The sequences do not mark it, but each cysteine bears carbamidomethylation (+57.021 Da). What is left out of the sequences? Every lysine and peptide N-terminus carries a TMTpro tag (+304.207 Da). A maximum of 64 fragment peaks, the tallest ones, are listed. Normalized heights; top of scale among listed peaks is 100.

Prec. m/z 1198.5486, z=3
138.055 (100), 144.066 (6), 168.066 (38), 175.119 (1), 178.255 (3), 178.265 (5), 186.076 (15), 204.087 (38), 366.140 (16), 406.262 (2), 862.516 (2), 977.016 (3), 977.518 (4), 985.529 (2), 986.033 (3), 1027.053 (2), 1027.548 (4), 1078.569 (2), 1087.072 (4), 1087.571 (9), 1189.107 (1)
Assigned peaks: [(175.119, "y1 +R"), (862.516, "y7"), (406.262, "b1 +T"), (138.055, "HexNAc fragment oxonium"), (144.066, "HexNAc fragment oxonium"), (168.066, "HexNAc-2H2O oxonium"), (186.076, "HexNAc-H2O oxonium"), (204.087, "HexNAc oxonium"), (366.140, "HexHexNAc oxonium"), (985.529, "Y0^2"), (1087.072, "Y1^2"), (986.033, "Y0^2 iso1"), (1087.571, "Y1^2 iso1")]
Likeliest peptide: TAN(HexNAc4Hex5)ETSAEAYNLLLR picked at isotope +1 [high]
Modified residues: an N-glycan of composition HexNAc4Hex5 on N3; Chemical formula: C141[13C]7H243N25[15N]2O74; Explained intensity: 91%; Backbone bonds with an ion: 3 of 14; Protein: Laminin subunit gamma-1 (Lamc1, P02468); Taxon: Mus musculus; Measured neutral mass: 3592.624 Da (M+1 peak)

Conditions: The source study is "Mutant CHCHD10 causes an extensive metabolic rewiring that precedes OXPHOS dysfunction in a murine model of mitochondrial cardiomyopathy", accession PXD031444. Sample organism: Mus musculus. Digestion protease: trypsin. How were the spectra acquired? On Orbitrap Fusion Lumos, using HCD.